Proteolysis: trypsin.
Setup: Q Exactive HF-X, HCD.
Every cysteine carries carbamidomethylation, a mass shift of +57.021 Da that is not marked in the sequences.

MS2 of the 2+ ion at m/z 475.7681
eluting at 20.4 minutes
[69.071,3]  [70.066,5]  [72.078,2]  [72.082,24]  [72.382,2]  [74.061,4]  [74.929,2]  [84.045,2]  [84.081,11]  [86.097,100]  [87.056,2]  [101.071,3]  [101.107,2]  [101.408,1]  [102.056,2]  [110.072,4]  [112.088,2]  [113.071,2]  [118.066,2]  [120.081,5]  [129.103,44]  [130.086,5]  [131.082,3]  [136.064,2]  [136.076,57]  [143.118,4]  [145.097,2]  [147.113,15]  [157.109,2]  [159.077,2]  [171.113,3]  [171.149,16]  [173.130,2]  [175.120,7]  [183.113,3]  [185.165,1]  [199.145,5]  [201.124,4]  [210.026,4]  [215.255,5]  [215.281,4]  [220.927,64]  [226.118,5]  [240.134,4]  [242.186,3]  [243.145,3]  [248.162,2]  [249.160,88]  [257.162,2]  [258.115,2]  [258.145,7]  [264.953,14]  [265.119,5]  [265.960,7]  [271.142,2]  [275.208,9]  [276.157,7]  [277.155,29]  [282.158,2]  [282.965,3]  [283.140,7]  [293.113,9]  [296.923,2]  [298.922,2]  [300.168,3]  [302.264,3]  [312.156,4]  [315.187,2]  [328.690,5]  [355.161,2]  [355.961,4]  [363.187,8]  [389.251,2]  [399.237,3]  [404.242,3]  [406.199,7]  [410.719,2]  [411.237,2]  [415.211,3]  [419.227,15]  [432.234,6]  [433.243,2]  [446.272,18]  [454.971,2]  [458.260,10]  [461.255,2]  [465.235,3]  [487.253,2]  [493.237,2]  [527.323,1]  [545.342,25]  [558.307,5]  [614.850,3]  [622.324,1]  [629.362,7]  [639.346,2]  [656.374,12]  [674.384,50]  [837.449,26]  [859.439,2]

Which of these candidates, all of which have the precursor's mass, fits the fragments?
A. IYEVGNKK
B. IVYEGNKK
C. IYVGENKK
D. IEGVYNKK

Choose A, IYEVGNKK.

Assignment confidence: confident
Marked peaks: imm. V = 72.08; imm. E-H2O = 84.05; imm. K-NH3 = 84.08; imm. L/I = 86.10; imm. N = 87.06; imm. K = 101.11; imm. E = 102.06; y1-H2O = 129.10; y1-NH3 = 130.09; imm. Y = 136.08; y1 = 147.11; internal-NK = 243.15; a2 = 249.16; internal-YE-CO = 265.12; internal-VGN = 271.14; y2 = 275.21; b2 = 277.16; internal-YE = 293.11; internal-GNK = 300.17; y6-H2O(2+) = 328.69; y3 = 389.25; internal-VGNK = 399.24; b3 = 406.20; y7(2+) = 419.23; y4 = 446.27; b4-H2O = 487.25; y5 = 545.34; y6-H2O = 656.37; y6 = 674.38; y7 = 837.45